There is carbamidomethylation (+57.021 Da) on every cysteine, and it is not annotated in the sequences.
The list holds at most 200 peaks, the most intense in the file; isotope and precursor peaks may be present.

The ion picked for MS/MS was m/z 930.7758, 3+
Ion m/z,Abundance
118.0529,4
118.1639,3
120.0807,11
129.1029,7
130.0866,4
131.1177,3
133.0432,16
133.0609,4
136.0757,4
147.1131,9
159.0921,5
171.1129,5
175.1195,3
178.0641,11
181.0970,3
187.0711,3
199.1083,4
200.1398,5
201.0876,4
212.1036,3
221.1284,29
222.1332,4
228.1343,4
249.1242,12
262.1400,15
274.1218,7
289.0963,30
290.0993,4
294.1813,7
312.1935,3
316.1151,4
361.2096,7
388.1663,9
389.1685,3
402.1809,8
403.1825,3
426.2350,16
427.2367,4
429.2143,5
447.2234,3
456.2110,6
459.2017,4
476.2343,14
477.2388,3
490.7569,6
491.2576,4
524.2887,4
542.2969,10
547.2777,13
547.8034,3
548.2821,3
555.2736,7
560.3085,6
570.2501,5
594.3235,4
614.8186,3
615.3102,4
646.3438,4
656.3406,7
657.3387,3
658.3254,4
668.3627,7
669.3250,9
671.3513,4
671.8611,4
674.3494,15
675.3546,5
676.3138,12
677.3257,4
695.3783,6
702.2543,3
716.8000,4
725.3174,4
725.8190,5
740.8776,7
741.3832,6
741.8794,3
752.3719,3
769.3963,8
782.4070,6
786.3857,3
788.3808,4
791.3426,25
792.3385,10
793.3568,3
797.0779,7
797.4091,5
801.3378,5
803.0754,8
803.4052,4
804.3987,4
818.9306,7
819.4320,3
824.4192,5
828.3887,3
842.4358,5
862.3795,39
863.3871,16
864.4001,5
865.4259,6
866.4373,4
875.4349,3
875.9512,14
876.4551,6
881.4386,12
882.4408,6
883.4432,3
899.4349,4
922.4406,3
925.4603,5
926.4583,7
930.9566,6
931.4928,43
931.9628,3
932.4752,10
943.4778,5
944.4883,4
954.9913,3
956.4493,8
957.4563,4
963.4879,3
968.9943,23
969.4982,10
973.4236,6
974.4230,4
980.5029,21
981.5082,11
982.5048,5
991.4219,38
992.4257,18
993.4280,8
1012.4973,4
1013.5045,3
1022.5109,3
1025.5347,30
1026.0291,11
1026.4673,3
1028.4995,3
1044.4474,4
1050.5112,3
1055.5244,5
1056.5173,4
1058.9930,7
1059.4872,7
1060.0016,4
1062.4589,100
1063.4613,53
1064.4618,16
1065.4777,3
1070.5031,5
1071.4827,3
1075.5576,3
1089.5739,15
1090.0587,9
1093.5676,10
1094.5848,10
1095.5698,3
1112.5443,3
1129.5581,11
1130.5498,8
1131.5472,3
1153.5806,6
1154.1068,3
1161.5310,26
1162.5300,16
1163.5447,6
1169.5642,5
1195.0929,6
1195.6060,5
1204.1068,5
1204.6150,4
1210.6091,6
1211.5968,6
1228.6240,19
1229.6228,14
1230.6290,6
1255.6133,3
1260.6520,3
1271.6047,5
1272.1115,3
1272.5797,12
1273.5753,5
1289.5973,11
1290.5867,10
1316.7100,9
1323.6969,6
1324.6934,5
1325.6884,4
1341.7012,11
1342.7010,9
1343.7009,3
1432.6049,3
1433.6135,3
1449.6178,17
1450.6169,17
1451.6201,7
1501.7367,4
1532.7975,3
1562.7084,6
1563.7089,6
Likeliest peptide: TFPTINPATGEVICQVAEADEADVDK (99%)
Chemical formula: C119H188N30O45S
Monoisotopic mass: 2789.3066 Da
Explained intensity: 60%
Cleavages seen: 21 of 25
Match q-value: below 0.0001
Measured neutral mass: 2789.306 Da
Order taken from the database: T1-F2, P3-T4, P7-A8, G10-E11
Identified fragments: 147.1131 y1 | 262.1400 y2 | 361.2096 y3 | 476.2343 y4 | 547.2777 y5 | 676.3138 y6 | 791.3426 y7 | 862.3795 y8 | 991.4219 y9 | 1062.4589 y10 | 1161.5310 y11 | 1289.5973 y12 | 1449.6178 y13 | 725.3174 y13++ | 1562.7084 y14 | 1058.9930 y20++ | 1271.6047 y24++ | 249.1242 b2 | 447.2234 b4 | 560.3085 b5 | 674.3494 b6 | 842.4358 b8 | 943.4778 b9 | 1129.5581 b11 | 1228.6240 b12 | 1341.7012 b13 | 1501.7367 b14 | 129.1029 y1-H2O | 130.0866 y1-NH3 | 459.2017 y4-NH3 | 973.4236 y9-H2O | 1044.4474 y10-H2O | 1272.5797 y12-NH3 | 1432.6049 y13-NH3 | 716.8000 y13-NH3++ | 429.2143 b4-H2O | 542.2969 b5-H2O | 656.3406 b6-H2O | 824.4192 b8-H2O | 926.4583 b9-NH3 | 1112.5443 b11-NH3 | 1210.6091 b12-H2O | 1211.5968 b12-NH3 | 1323.6969 b13-H2O | 221.1284 a2 | 171.1129 internal VA | 181.0970 internal PT-H2O | 187.0711 internal GE | 199.1083 internal PT | 200.1398 internal IN-CO | 201.0876 internal AE | 212.1036 internal NP | 228.1343 internal IN | 274.1218 internal IC | 289.0963 internal CQ | 294.1813 internal PTI-H2O | 312.1935 internal PTI | 316.1151 internal EAD | 388.1663 internal CQV | 402.1809 internal ICQ | 426.2350 internal PTIN | 456.2110 internal PATGE | 594.3235 internal PTINPA | 120.0807 immonium F | 133.0432 immonium C(cam) | 222.1332 a2 iso1 | 290.0993 internal CQ iso1 | 389.1685 internal CQV iso1 | 403.1825 internal ICQ iso1 | 427.2367 internal PTIN iso1 | 477.2388 y4 iso1 | 548.2821 y5 iso1 | 657.3387 b6-H2O iso1 | 675.3546 b6 iso1 | 725.8190 y13++ iso1 | 863.3871 y8 iso1 | 944.4883 b9 iso1 | 974.4230 y9-H2O iso1 | 992.4257 y9 iso1 | 993.4280 y9 iso2 | 1059.4872 y20++ iso1 | 1063.4613 y10 iso1 | 1064.4618 y10 iso2 | 1162.5300 y11 iso1 | 1229.6228 b12 iso1 | 1230.6290 b12 iso2 | 1272.1115 y24++ iso1 | 1273.5753 y12-NH3 iso1 | 1324.6934 b13-H2O iso1 | 1325.6884 b13-H2O iso2 | 1342.7010 b13 iso1 | 1343.7009 b13 iso2 | 1433.6135 y13-NH3 iso1 | 1450.6169 y13 iso1 | 1451.6201 y13 iso2 | 1563.7089 y14 iso1

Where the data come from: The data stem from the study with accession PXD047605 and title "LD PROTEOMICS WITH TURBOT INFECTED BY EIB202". The origin of the sample is Scophthalmus maximus. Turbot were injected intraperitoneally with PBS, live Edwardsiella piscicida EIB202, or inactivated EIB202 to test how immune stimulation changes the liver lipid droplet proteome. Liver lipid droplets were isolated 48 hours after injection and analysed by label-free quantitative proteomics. Digested with trypsin. Fragmentation was carried out by HCD, with Q Exactive HF as the instrument.